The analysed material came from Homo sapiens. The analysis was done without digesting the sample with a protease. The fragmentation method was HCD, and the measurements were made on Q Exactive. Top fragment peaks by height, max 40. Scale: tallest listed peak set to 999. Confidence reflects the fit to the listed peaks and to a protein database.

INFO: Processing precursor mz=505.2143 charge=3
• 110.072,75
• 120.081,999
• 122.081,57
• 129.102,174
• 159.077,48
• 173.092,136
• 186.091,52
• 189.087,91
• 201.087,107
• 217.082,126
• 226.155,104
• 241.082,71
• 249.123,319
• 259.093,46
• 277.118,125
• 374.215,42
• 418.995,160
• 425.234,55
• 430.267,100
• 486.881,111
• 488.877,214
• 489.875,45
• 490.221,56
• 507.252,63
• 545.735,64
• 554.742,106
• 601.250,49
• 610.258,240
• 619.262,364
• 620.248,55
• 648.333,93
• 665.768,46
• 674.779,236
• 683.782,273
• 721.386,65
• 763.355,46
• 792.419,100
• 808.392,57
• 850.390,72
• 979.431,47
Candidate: FEEEESDKRESE 0.99
Modified residues: none
Mass error: -0.4 ppm
Bonds covered: 7 of 11
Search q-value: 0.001
Source protein: Methylcrotonoyl-CoA carboxylase subunit alpha, mitochondrial (MCCC1, Q96RQ3)
Organism: Homo sapiens
Neutral mass: 1512.621 Da
Order not fixed by the main ion series: F1-E2, K8-S11
Labelled peaks:
F immonium 120.081
y2-H2O 217.082
internal EE-H2O 241.082
a2 249.123
internal EE 259.093
b2 277.118
y8(2+) 490.221
y9-H2O(2+) 545.735
y9(2+) 554.742
y10-H2O(2+) 610.258
y10(2+) 619.262
y5 648.333
b11-H2O(2+) 674.779
b11(2+) 683.782
y6 763.355
y7 850.390
y8 979.431